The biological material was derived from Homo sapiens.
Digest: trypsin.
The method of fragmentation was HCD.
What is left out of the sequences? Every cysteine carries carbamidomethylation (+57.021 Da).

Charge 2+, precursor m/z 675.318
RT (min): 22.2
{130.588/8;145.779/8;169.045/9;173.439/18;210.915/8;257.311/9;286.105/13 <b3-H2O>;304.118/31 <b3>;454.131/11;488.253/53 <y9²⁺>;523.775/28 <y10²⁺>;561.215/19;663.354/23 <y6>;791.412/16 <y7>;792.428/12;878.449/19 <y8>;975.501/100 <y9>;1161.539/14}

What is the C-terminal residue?
The residue is lysine (K).

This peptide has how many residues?
The peptide is 13 residues long.

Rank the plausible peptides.
STDAPSQSTGDRK - near certain

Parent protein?
Trinucleotide repeat-containing gene 6B protein (TNRC6B, Q9UPQ9), residues 406 to 418.

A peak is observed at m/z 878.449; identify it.
The signal at m/z 878.449 corresponds to y8, namely the last 8 residues (SQSTGDRK), charge 1+.

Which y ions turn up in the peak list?
y6, y7, y8, y9 and y10.